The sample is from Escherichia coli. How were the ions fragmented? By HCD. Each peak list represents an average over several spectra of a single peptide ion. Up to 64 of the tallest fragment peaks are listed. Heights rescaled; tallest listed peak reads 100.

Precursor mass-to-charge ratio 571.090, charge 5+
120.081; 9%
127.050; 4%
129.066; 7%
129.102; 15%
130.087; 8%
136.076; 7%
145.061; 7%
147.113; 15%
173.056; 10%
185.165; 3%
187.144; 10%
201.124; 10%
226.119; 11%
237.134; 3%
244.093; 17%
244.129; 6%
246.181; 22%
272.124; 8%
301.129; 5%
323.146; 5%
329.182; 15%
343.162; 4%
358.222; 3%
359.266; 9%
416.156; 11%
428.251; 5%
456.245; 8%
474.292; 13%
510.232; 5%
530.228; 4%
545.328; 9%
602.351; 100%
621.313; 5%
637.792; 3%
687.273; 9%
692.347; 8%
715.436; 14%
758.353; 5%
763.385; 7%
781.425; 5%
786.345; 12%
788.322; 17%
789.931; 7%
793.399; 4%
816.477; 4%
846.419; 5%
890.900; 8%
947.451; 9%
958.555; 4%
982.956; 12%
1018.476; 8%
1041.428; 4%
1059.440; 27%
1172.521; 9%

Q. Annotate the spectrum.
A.
147.113	y1
246.181	y2
359.266	y3
474.292	y4
545.328	y5
602.351	y6
715.436	y7
358.222	y7^2
816.477	y8
958.555	y10
789.931	y16^2
173.056	b2
272.124	b3
687.273	b6
786.345	b7
1059.440	b10
530.228	b10^2
1172.521	b11
890.900	b17^2
947.451	b18^2
982.956	b19^2
1018.476	b20^2
129.102	y1-H2O
130.087	y1-NH3
781.425	y16-NH3^2
1041.428	b10-H2O
145.061	a2
244.129	a3
758.353	a7
129.066	int. GA
237.134	int. HV
244.093	int. GAD
301.129	int. YH
323.146	int. ANH
416.156	int. DYH
136.076	immonium Y

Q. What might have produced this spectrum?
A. DGVDYHVSADLTGQANHLAATIGADIVK
Probability correct: 99%

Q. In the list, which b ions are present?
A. b2, b3, b6, b7, b10, b11, b17, b18, b19 and b20.

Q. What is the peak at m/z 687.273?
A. The peak at m/z 687.273 is b6: the first 6 residues (DGVDYH), charge 1+.

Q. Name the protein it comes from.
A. Fructose-bisphosphate aldolase class 1 (fbaB, P0A991), residues 210 to 237.